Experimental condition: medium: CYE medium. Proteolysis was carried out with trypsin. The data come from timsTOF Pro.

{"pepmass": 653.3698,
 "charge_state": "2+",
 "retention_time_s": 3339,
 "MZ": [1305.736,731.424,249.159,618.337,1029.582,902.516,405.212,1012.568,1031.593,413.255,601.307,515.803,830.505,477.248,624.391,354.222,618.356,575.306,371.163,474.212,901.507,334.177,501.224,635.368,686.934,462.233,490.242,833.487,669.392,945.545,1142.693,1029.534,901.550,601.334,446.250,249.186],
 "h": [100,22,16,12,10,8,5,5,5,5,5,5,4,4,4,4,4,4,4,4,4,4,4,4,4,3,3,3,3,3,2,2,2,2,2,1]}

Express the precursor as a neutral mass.
By the relation M = (m/z − 1.00728) × 2, M is 1304.725 Da.

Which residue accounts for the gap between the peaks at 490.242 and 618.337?
Here the gap is 128.095, a match for lysine (K) with its residue mass of 128.095.

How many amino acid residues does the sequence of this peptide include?
Length: 10 residues.

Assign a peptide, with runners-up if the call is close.
YIQAVLKEWR (confidence 99%)

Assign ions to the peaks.
249.159 a2, 405.212 b3, 490.242 y3, 601.307 y4-NH3, 618.337 y4, 731.424 y5, 830.505 y6, 945.545 b8, 1012.568 y8-NH3, 1029.582 y8, 1305.736 p

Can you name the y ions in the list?
y3, y4, y5, y6 and y8.